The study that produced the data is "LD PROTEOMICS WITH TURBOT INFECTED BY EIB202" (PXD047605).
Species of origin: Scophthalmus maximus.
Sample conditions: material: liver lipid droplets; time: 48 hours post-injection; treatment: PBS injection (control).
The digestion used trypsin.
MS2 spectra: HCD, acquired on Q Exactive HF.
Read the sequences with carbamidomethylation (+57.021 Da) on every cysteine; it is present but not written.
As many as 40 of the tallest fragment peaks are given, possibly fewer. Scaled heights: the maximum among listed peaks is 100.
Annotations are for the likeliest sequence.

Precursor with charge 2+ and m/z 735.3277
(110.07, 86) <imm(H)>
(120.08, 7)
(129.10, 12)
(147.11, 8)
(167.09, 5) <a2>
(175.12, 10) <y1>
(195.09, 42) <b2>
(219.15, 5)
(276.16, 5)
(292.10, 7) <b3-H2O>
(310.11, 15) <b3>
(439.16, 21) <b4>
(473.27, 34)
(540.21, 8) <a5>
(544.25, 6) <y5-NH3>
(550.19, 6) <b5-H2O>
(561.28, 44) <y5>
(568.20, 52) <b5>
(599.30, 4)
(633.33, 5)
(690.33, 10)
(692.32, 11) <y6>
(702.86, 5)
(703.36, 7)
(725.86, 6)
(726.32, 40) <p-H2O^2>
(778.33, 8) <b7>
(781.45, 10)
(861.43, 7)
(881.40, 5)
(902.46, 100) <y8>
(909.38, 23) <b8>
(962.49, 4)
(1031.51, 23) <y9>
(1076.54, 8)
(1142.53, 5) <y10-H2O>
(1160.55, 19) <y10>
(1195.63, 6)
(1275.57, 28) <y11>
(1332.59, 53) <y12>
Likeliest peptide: HGDEEPLMPGMTR [almost certain, 99%]
Modifications: none
Chemical formula: C60H96N18O21S2
Monoisotopic mass: 1468.6439 Da
Bond coverage: 8 of 12
Precursor neutral mass: 1468.641 Da
Residues whose order the peaks leave open: P6-L7, P9-T12